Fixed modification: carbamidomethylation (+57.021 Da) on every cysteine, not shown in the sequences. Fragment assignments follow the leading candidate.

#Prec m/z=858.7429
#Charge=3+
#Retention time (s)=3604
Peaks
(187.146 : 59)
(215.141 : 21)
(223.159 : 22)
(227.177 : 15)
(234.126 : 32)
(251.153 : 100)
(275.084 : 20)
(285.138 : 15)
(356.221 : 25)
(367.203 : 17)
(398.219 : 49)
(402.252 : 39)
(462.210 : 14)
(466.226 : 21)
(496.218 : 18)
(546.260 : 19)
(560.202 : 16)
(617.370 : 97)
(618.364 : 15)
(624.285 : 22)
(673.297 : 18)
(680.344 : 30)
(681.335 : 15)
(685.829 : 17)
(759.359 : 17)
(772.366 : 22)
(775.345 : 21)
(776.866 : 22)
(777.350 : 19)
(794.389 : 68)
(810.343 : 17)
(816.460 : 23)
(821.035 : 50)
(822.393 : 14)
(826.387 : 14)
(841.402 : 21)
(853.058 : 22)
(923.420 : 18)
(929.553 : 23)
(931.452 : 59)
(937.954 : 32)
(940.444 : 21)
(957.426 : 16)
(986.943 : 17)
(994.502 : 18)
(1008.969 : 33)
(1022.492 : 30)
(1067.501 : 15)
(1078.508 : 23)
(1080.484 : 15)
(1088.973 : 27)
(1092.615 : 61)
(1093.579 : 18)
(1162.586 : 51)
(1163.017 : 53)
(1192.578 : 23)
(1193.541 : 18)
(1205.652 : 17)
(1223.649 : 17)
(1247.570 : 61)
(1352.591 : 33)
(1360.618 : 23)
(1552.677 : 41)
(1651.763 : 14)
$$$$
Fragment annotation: 402.252 -> y3, 680.344 -> y5, 794.389 -> y6, 931.452 -> y7, 466.226 -> y7 2+, 1078.508 -> y8, 1352.591 -> y10, 1552.677 -> y12, 776.866 -> y12 2+, 1651.763 -> y13, 826.387 -> y13 2+, 940.444 -> y15 2+, 1008.969 -> y16 2+, 1088.973 -> y17 2+, 821.035 -> y19 3+, 251.153 -> b2, 398.219 -> b3, 810.343 -> b6, 923.420 -> b7, 462.210 -> b7 2+, 1022.492 -> b8, 777.350 -> y6-NH3, 1080.484 -> y17-NH3 2+, 546.260 -> b9-H2O 2+, 223.159 -> a2, 994.502 -> a8, 853.058 -> prec-NH3 3+, 275.084 -> internal-CN, 285.138 -> internal-HF
Leading candidate: IHFCHDLVSLCNFHNYDNLR
Posterior probability: 0.99
Modifications: only the fixed ones
Bonds covered: 14 of 19
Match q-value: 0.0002
Organism: Homo sapiens
Neutral mass: 2573.207 Da
Order not shown by the fragments: S9-L10, C11-N12, Y16-D17, N18-R20

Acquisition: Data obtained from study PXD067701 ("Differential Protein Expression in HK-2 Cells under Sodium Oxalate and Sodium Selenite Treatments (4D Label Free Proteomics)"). Taxonomy: Homo sapiens. Recorded for this sample: strain: HK-2; material: cells. Protein digestion was performed with trypsin. Tandem mass spectra were obtained on Q Exactive by means of HCD fragmentation.